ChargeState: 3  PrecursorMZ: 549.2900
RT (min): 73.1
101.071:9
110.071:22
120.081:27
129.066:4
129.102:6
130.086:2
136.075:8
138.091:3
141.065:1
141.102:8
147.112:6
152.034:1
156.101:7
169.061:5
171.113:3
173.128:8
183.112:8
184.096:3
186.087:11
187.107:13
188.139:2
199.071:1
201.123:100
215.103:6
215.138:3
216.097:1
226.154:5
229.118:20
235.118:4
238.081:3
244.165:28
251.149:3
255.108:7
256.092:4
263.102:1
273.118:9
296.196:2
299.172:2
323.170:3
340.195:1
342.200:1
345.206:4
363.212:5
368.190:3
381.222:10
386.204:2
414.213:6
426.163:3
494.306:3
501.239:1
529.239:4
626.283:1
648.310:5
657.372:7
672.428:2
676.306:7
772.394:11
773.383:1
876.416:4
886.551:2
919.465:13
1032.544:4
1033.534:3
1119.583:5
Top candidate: DLIGQSLFDYLHPK
Probability: 0.99
Chemical formula: C77H116N18O22 | Monoisotopic mass: 1644.8512 Da | Explained intensity: 74% | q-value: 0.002 | Taxon: Homo sapiens | Neutral mass: 1644.848 Da | Specificity: one end was not made by the enzyme | Order not fixed by the main ion series: D1-L2, G4-Q5
Interpreted peaks: 147.11 = y1, 244.17 = y2, 381.22 = y3, 494.31 = y4, 657.37 = y5, 772.39 = y6, 919.47 = y7, 1032.54 = y8, 1119.58 = y9, 229.12 = b2, 342.20 = b3, 129.10 = y1-H2O, 130.09 = y1-NH3, 226.15 = y2-H2O, 363.21 = y3-H2O, 201.12 = a2, 171.11 = IG internal, 186.09 = GQ internal, 216.10 = QS internal, 235.12 = HP internal, 251.15 = LH internal, 255.11 = GQS-H2O internal, 263.10 = FD internal, 273.12 = GQS internal, 299.17 = IGQ internal, 386.20 = IGQS internal, 414.21 = YLH internal, 426.16 = FDY internal, 529.24 = DYLH internal, 101.07 = imm(Q), 110.07 = imm(H), 120.08 = imm(F), 136.08 = imm(Y)

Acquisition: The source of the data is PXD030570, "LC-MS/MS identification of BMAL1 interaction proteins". Species sampled: Homo sapiens. Pull-down proteins separated by gel; bands excised and in-gel digested; nanoLC (Easy nLC 1000) coupled to Q Exactive, data-dependent acquisition, MS1 resolution 70,000, m/z 300–1600. Proteins were cut into peptides with trypsin. Run on Q Exactive, fragmented with HCD.